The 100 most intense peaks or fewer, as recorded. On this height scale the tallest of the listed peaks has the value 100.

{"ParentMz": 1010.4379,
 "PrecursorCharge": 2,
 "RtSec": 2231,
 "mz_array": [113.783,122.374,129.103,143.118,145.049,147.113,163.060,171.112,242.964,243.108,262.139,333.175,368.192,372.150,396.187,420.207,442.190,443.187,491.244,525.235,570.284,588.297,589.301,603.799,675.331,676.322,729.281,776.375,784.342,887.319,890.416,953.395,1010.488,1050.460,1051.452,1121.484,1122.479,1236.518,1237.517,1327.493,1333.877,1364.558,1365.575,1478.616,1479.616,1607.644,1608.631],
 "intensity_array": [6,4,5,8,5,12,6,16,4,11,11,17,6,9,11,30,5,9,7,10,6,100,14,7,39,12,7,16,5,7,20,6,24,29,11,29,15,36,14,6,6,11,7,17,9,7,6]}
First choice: VAAGNENQDAC[Carbamidomethyl]NTSPASADK
Est. probability: 99%
Modifications: carbamidomethylation on C11 | Formula: C78H126N26O35S | Theoretical neutral mass: 2018.8600 Da | Intensity explained: 79% | Bonds covered: 16 of 19 | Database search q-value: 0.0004 | Measured neutral mass: 2018.861 Da | Specificity: one end was not made by the enzyme
Matched peaks:
129.103	y(1)-H2O+
143.118	a(2)+
147.113	y(1)+
171.112	b(2)+
243.108	internal-NQ
262.139	y(2)+
333.175	y(3)+
372.150	internal-ENQ
396.187	b(5)-NH3+
420.207	y(4)+
442.190	internal-PASAD
491.244	y(5)+
525.235	b(6)-NH3+
570.284	y(6)-H2O+
588.297	y(6)+
589.301	y(6)+ 13C
675.331	y(7)+
776.375	y(8)+
890.416	y(9)+
953.395	b(10)-NH3+
1050.460	y(10)+
1121.484	y(11)+
1122.479	y(11)+ 13C
1236.518	y(12)+
1237.517	y(12)+ 13C
1364.558	y(13)+
1478.616	y(14)+
1479.616	y(14)+ 13C
1607.644	y(15)+

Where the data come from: Proteolytic enzyme: trypsin. Spectra were acquired by HCD fragmentation.